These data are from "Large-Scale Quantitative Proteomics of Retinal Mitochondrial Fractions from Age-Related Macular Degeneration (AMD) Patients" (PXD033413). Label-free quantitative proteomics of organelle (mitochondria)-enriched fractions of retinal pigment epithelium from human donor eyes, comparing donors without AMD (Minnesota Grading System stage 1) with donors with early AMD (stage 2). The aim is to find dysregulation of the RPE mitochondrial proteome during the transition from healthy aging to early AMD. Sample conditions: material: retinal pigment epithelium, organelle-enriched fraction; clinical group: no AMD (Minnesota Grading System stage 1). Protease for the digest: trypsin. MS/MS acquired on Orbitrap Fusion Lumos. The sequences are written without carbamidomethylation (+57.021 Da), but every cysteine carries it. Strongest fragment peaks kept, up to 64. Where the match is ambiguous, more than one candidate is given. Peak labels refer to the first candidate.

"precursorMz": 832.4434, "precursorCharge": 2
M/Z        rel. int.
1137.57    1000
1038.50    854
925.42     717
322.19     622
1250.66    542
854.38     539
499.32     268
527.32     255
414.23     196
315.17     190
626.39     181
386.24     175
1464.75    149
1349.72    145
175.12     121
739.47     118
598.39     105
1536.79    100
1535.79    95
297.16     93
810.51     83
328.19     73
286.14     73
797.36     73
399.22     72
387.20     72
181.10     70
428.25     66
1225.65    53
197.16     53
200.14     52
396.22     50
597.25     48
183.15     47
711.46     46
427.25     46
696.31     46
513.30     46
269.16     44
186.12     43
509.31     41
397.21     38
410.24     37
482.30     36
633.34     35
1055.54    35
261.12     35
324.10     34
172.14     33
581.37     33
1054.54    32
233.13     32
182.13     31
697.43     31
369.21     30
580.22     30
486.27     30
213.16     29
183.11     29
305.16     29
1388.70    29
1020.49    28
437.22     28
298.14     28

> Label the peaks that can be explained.
175.12 [y1 +R], 322.19 [y2 +F], 437.22 [y3 +D], 597.25 [y4 +C], 696.31 [y5 +V], 797.36 [y6 +T], 854.38 [y7 +G], 925.42 [y8 +A], 1038.50 [y9 +L], 1137.57 [y10 +V], 1250.66 [y11 +I], 1349.72 [y12 +V], 1464.75 [y13 +D], 1535.79 [y14 +A], 200.14 [b2 +KA], 315.17 [b3 +D], 414.23 [b4 +V], 527.32 [b5 +I], 626.39 [b6 +V], 739.47 [b7 +L], 810.51 [b8 +A], 305.16 [y2-NH3], 580.22 [y4-NH3], 1020.49 [y9-H2O], 182.13 [b2-H2O], 183.11 [b2-NH3], 297.16 [b3-H2O], 298.14 [b3-NH3], 396.22 [b4-H2O], 397.21 [b4-NH3], 509.31 [b5-H2O], 172.14 [a2], 386.24 [a4], 499.32 [a5], 598.39 [a6], 213.16 [int VI], 286.14 [int ADV], 328.19 [int DVI], 399.22 [int ADVI], 427.25 [int DVIV], 1536.79 [y14 isotope]

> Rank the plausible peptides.
KADVIVLAGTVCDFR, confident, 99%
Further peaks fit a co-eluting peptide: YCGKPYTYAYGLGLNHFVPDR (3+), giving 324.10 [b2], 387.20 [y3], 486.27 [y4], 633.34 [y5], 1054.54 [y9]